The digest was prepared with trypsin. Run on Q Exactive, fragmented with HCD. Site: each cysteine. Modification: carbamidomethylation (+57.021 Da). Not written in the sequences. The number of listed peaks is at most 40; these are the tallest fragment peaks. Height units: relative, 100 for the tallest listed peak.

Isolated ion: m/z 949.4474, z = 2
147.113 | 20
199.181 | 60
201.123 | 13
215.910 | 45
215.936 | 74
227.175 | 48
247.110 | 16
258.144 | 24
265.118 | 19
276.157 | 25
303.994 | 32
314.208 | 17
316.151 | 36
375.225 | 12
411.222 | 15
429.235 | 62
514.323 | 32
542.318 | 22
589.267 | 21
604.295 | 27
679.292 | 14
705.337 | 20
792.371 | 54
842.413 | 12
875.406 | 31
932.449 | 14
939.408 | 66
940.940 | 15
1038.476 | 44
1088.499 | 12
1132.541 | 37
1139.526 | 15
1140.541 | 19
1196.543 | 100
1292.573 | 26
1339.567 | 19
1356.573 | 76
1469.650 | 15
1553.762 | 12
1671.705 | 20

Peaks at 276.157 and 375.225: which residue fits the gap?
Spacing 99.068 -> valine (V), residue mass 99.068.

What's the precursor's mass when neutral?
1896.880 Da, i.e. (m/z − 1.00728) × 2.

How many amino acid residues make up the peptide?
The peptide has 17 residues.

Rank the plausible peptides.
LLSDLCGTVM(ox)STNDVEK
Certainty: 99%
Other contenders: none found

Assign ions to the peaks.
{"y1": 147.113, "a2": 199.181, "int. LS": 201.123, "b2": 227.175, "int. VM(ox)": 247.110, "y2-H2O": 258.144, "y2": 276.157, "b3": 314.208, "int. LSD": 316.151, "y3": 375.225, "b4-H2O": 411.222, "b4": 429.235, "a5": 514.323, "b5": 542.318, "y5": 604.295, "y6": 705.337, "y7": 792.371, "b8-H2O": 842.413, "y8-CH4SO": 875.406, "y8": 939.408, "prec-NH3++": 940.940, "y9": 1038.476, "b10-H2O": 1088.499, "y11-CH4SO": 1132.541, "y10": 1139.526, "y11": 1196.543, "y12-CH4SO": 1292.573, "y12-NH3": 1339.567, "y12": 1356.573, "y13": 1469.650, "y15": 1671.705}

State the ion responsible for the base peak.
Peak at m/z 1196.543, assigned y11: the last 11 residues (GTVMSTNDVEK), charge 1+.

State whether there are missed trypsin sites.
None present.

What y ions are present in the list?
y1, y2, y3, y5, y6, y7, y8, y9, y10, y11, y12, y13 and y15.

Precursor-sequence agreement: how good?
From the calculated m/z, 949.4477, an error of -0.3 ppm follows.